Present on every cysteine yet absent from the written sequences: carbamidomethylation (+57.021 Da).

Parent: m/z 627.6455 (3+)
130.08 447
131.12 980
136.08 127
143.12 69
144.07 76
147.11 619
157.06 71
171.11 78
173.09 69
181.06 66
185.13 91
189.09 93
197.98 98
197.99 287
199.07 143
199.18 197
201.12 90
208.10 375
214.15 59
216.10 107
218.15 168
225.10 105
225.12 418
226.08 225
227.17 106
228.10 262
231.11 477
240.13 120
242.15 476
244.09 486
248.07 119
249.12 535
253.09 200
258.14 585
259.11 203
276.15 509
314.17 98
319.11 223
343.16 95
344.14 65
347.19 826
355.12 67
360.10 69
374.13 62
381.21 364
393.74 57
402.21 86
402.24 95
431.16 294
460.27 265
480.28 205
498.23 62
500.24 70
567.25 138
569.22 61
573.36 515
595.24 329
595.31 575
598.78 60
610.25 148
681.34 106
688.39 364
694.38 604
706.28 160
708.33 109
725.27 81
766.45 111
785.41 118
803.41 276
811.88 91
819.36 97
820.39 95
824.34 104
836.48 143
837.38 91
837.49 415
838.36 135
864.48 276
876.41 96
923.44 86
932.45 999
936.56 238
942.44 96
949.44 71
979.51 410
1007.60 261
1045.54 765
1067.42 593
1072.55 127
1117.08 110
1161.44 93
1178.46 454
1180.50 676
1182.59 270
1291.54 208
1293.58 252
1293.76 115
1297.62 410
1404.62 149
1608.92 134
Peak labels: y1 147.11 | y2 276.15 | y3 347.19 | y4 460.27 | y5 573.36 | y6 688.39 | y7 803.41 | y7²⁺ 402.21 | y8 932.45 | y9 1045.54 | y10 1182.59 | y11 1297.62 | y14²⁺ 820.39 | b2 242.15 | y1-NH3 130.08 | y2-H2O 258.14 | y7-H2O 785.41 | y14-NH3²⁺ 811.88 | b2-NH3 225.12 | b7-NH3 819.36 | b11-NH3 1291.54 | b12-NH3 1404.62 | a2 214.15 | internal-LAE 314.17 | internal-NEV 343.16 | internal-EVD 344.14 | internal-EDD 360.10
Interpretation: LQNEVDHLEDDLLAEK
Certainty: 0.99
Mods: none
Error: -0.9 ppm
Residues the ladder does not order: L1-Q2, N3-V5

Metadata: Sample from Schistosoma mansoni. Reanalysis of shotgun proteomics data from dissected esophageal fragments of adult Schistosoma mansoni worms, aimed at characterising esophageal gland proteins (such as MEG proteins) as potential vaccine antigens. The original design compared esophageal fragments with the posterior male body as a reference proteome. Experimental condition: material: esophageal fragment of adult worm; time: adult, 45 days after mouse infection. Digestion was done with trypsin. The mass spectrometer used for acquisition was Q Exactive HF.